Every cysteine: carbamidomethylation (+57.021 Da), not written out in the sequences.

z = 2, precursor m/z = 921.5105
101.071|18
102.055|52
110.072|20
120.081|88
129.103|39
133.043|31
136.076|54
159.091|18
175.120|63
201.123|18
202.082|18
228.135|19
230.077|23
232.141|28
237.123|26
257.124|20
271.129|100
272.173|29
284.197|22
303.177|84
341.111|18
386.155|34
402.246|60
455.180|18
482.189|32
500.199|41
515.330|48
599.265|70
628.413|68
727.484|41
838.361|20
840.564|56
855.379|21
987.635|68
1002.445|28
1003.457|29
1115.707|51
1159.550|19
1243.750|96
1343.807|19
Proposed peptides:
#1 (+27.99)-IEDNVQQFLVLLVAGR [0.70]
#2 other [0.30]
Peak identities:
101.071|18 "imm. Q"
102.055|52 "imm. E"
110.072|20 "none"
120.081|88 "imm. F"
129.103|39 "none"
133.043|31 "none"
136.076|54 "none"
159.091|18 "none"
175.120|63 "y1"
201.123|18 "none"
202.082|18 "int(DN-CO)"
228.135|19 "int(VQ)"
230.077|23 "int(DN)"
232.141|28 "y2"
237.123|26 "none"
257.124|20 "int(QQ)"
271.129|100 "b2"
272.173|29 "none"
284.197|22 "int(LVA)"
303.177|84 "y3"
341.111|18 "none"
386.155|34 "b3"
402.246|60 "y4"
455.180|18 "none"
482.189|32 "b4-H2O"
500.199|41 "b4"
515.330|48 "y5"
599.265|70 "b5"
628.413|68 "y6"
727.484|41 "y7"
838.361|20 "b7-NH3"
840.564|56 "y8"
855.379|21 "b7"
987.635|68 "y9"
1002.445|28 "b8"
1003.457|29 "b8 iso1"
1115.707|51 "none"
1159.550|19 "none"
1243.750|96 "y11"
1343.807|19 "none"

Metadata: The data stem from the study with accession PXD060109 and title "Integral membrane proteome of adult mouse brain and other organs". The sample was prepared from Mus musculus. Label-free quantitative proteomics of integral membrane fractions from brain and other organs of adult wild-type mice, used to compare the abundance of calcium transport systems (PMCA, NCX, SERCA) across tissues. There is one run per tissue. Conditions of this sample: genotype: wild type; material: skeletal muscle; extract: integral membrane fraction (carbonate-extracted); time: adult. Proteins were cut into peptides with trypsin.